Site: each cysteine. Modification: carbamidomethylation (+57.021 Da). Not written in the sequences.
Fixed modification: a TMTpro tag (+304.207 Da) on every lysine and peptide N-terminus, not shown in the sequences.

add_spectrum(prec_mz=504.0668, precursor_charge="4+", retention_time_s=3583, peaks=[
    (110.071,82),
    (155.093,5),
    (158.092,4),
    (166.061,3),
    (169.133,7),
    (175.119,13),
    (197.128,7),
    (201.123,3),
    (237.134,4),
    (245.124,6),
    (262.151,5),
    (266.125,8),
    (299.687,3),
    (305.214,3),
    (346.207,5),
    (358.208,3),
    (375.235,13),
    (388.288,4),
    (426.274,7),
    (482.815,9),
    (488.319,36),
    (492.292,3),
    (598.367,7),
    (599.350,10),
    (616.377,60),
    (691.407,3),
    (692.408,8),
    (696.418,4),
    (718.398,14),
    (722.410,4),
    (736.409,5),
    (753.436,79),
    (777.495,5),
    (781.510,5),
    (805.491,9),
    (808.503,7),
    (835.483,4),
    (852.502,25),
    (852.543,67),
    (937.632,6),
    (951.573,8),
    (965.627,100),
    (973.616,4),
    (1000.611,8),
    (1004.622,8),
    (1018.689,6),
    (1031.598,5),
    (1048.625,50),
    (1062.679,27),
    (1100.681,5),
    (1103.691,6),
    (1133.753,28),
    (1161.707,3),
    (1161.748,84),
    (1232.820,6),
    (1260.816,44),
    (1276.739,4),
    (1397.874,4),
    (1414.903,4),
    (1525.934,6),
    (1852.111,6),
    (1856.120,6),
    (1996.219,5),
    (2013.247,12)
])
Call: KDIPVVHQLLSR (prob. 99%)
Mods: only the fixed ones
Calculated mass: 2012.2392 Da
Error: -0.5 ppm
Intensity explained: 85%
Bond coverage: 11 of 11
From protein: Glycylpeptide N-tetradecanoyltransferase 1 (Nmt1, Q8K1Q0)
Precursor neutral mass: 2012.238 Da
Residues whose order the peaks leave open: none
Fragment ions:
* 965.627 = b3
* 1161.748 = b5
* 110.071 = H immonium
* 753.436 = y6
* 852.543 = b2
* 616.377 = y5
* 1048.625 = y9
* 1260.816 = b6
* 488.319 = y4
* 1133.753 = a5
* 1062.679 = b4
* 852.502 = y7
* 375.235 = y3
* 175.119 = y1
* 2013.247 = precursor
* 599.350 = y5-NH3
* 266.125 = internal HQ
* 951.573 = y8
* 197.128 = internal PV
* 598.367 = y5-H2O
* 169.133 = internal PV-CO
* 1232.820 = a6
* 1525.934 = b8
* 937.632 = a3
* 245.124 = y2-NH3
* 262.151 = y2
* 736.409 = y6-NH3
* 1031.598 = y9-NH3
* 1397.874 = b7
* 835.483 = y7-NH3
* 1276.739 = y11
* 158.092 = y1-NH3
* 237.134 = internal VH
* 358.208 = y3-NH3
* 305.214 = tag ion
* 492.292 = internal HQLL
* 299.687 = y5-H2O^2
* 1161.707 = y10
* 201.123 = internal LS

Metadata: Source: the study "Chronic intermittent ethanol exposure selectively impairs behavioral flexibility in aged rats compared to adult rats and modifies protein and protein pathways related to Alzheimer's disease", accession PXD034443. Sample: Rattus norvegicus. Peptides were generated by digestion with trypsin. Spectrometer: Q Exactive HF.